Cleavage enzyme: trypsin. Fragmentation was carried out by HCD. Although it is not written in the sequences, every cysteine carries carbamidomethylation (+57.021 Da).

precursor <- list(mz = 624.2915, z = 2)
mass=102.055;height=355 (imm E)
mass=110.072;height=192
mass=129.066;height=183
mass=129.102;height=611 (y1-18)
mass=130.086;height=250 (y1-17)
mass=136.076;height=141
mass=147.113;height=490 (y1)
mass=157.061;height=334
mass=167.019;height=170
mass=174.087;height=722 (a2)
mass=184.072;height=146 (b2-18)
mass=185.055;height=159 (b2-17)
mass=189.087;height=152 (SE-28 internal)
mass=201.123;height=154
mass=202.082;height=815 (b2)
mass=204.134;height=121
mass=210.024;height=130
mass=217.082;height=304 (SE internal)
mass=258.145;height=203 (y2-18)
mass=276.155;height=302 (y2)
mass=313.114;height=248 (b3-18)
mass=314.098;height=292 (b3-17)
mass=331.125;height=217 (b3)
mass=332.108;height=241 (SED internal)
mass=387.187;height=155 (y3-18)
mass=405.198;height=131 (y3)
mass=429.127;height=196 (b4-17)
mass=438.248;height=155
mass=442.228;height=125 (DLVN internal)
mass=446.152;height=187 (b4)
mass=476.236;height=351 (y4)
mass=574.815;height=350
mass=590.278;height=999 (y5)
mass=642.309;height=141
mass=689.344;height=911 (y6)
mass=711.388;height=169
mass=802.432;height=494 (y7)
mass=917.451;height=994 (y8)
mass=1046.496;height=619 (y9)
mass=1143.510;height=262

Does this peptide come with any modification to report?
No, nothing to report.

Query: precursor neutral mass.
M = (m/z − 1.00728) × 2 = 1246.568 Da.

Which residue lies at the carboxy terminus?
Lysine (K)

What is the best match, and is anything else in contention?
NSEDLVNAEEK (0.99)

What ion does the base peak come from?
The peak at m/z 590.278 is y5: the last 5 residues (NAEEK), charge 1+.

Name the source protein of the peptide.
Isoform 4 of Dual specificity calcium/calmodulin-dependent 3',5'-cyclic nucleotide phosphodiesterase 1A (PDE1A, P54750-4), residues 529 to 539.

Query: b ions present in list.
b2, b3 and b4.